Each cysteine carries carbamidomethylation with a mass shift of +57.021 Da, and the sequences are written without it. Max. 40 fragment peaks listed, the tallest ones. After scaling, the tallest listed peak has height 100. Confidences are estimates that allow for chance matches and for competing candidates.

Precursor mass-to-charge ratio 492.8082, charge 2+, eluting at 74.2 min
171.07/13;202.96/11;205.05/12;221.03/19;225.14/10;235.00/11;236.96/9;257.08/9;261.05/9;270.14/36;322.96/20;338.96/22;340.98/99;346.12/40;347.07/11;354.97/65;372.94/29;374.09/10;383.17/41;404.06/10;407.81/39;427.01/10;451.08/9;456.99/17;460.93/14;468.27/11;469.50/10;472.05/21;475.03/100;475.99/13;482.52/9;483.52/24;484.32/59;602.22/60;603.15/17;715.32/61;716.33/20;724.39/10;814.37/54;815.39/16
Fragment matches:
261.05 y2
602.22 y5
715.32 y6
814.37 y7
407.81 y7++
171.07 b2
270.14 b3
383.17 b4
724.39 b7
468.27 a5
603.15 y5 M+1
716.33 y6 M+1
815.39 y7 M+1
Matches:
* GIVLLDINK (very high, 98%)
Mods: none | Molecular formula: C45H81N11O13 | Theoretical neutral mass: 983.6015 Da | Intensity explained: 37% | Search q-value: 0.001 | Protein's organism: Escherichia coli | Neutral mass: 983.602 Da

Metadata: Taxon: Escherichia coli. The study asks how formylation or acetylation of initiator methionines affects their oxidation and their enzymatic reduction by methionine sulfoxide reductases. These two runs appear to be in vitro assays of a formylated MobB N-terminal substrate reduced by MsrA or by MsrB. Sample details: method: C18 nanoLC, Orbitrap Fusion Lumos, positive mode, DDA CID. The proteins were cleaved with trypsin. Fragmentation technique: CID. Fragment masses are of low resolution, good to about 0.5 m/z.